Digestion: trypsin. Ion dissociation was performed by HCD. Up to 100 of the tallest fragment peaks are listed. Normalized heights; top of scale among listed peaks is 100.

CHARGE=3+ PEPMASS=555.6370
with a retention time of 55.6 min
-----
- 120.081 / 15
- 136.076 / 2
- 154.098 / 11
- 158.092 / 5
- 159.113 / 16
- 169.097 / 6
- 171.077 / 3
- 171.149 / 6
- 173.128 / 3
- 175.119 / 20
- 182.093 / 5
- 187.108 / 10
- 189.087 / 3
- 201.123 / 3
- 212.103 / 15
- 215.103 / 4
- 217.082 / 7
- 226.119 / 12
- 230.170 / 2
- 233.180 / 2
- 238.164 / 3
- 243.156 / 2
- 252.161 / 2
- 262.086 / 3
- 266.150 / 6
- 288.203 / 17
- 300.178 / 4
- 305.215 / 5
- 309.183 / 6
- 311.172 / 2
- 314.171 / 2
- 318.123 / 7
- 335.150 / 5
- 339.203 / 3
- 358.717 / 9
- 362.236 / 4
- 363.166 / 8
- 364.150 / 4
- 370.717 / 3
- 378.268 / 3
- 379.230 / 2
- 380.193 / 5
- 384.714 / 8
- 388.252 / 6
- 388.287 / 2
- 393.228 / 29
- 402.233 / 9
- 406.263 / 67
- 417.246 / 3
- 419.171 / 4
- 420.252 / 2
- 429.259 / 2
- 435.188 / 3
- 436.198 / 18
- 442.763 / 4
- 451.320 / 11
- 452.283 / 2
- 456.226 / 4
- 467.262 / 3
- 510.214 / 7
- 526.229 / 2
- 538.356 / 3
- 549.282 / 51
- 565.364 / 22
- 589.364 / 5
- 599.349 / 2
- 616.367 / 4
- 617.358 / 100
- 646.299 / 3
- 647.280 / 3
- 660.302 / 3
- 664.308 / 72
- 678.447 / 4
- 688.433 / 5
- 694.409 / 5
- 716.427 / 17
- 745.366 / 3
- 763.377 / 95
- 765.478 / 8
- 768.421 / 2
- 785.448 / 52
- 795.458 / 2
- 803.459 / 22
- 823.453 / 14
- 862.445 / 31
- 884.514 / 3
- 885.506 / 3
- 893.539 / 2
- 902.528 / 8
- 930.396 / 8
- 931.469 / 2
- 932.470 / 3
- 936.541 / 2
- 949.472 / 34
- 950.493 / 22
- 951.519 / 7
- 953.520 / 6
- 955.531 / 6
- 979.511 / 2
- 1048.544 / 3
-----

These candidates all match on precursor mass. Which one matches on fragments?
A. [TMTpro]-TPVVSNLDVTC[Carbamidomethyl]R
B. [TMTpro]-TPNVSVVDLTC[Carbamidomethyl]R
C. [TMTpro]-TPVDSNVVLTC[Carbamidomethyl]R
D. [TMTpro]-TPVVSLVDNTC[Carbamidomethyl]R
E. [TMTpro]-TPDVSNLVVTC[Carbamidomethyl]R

Candidate B. In terms of matched b and y ions, the counts are 6 for A, 14 for B, 5 for C, 4 for D and 4 for E.

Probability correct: 0.99
Fragment matches: 158.092 -> y1-17; 159.113 -> internal-VS-28; 169.097 -> internal-VS-18; 175.119 -> y1; 187.108 -> internal-VS; 212.103 -> internal-PN; 215.103 -> internal-VD; 262.086 -> internal-TC[Carbamidomethyl]; 305.215 -> whole tag; 311.172 -> internal-PNV; 314.171 -> internal-VVD; 318.123 -> y2-17; 335.150 -> y2; 378.268 -> a1; 406.263 -> b1; 419.171 -> y3-17; 436.198 -> y3; 549.282 -> y4; 589.364 -> a3; 599.349 -> b3-18; 617.358 -> b3; 646.299 -> y5-18; 647.280 -> y5-17; 664.308 -> y5; 688.433 -> a4; 716.427 -> b4; 745.366 -> y6-18; 763.377 -> y6; 785.448 -> b5-18; 803.459 -> b5; 862.445 -> y7; 884.514 -> b6-18; 885.506 -> b6-17; 902.528 -> b6; 931.469 -> y8-18; 949.472 -> y8; 1048.544 -> y9